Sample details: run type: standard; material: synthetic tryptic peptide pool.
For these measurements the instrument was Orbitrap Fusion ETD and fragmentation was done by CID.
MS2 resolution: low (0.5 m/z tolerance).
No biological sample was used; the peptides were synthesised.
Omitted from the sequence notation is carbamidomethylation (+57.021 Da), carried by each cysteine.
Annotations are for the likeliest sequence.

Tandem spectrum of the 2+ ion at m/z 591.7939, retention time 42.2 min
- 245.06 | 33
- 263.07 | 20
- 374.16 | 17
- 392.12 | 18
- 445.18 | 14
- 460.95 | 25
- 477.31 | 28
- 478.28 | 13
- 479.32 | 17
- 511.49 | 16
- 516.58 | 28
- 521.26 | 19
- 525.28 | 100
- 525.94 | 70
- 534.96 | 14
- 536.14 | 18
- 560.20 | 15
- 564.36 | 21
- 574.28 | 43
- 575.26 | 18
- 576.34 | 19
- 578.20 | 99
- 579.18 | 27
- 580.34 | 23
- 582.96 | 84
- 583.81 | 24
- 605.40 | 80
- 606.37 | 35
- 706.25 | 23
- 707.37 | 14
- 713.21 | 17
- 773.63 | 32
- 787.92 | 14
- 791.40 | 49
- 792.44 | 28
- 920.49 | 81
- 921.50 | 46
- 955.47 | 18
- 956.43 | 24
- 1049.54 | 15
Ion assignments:
mz,ion
263.07,y2 +ED
392.12,y3 +E
578.20,y4 +W
706.25,y5 +Q
477.31,b4
605.40,b5 +Q
791.40,b6 +W
920.49,b7 +E
460.95,b7++
1049.54,b8 +E
525.28,b8++
245.06,y2-H2O
374.16,y3-H2O
560.20,y4-H2O
582.96,precursor-H2O++
579.18,y4 isotope
606.37,b5 isotope
707.37,y5 isotope
792.44,b6 isotope
921.50,b7 isotope
Shortlist: {"LHLLQWEED": "almost certain, 99%"}
Formula: C54H79N13O17 | Calculated mass: 1181.5717 Da | Matched intensity: 64% | Cleavages seen: 5 of 8 | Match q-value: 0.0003